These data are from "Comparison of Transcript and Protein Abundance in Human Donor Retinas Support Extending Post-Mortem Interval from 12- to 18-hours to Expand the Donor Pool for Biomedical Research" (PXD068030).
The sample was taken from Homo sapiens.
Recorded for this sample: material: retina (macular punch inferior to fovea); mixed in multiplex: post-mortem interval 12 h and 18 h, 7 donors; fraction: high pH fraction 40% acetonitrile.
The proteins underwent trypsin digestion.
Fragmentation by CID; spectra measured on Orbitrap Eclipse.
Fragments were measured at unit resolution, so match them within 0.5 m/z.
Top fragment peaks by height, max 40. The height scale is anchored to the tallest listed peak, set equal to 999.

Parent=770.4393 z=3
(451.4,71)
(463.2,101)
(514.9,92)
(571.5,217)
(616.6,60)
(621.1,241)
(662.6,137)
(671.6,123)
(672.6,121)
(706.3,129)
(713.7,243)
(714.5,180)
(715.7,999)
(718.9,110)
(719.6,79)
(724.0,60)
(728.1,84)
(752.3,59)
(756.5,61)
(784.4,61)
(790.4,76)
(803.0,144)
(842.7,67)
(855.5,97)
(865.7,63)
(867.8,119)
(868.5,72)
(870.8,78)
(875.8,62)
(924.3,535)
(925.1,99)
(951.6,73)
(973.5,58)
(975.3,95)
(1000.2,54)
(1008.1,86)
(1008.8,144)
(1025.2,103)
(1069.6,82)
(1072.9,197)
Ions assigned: 463.2 is y4+, 784.4 is y7+ +AHL, 855.5 is y8+ +A, 1069.6 is y10+ +TL, 514.9 is b6++, 571.5 is b7++ +L, 621.1 is b8++ +V, 671.6 is b9++ +T, 728.1 is b10++ +L, 867.8 is b13++ +AAH, 924.3 is b14++ +L, 1008.1 is b16++ +PA, 1072.9 is b17++ +E, 715.7 is b17+++, 662.6 is b9-H2O++
Likeliest peptide: [TMTpro]-LLSHC[Carbamidomethyl]LLVTLAAHLPAEF
Confidence: 99%
Molecular formula: C101[13C]7H174N24[15N]2O27S
Calculated monoisotopic mass: 2308.2938 Da
Precursor error: +1.0 ppm
Protein: Hemoglobin subunit alpha (HBA1, P69905)
Protein positions: 101-118
Peptide ends: one end was not made by the enzyme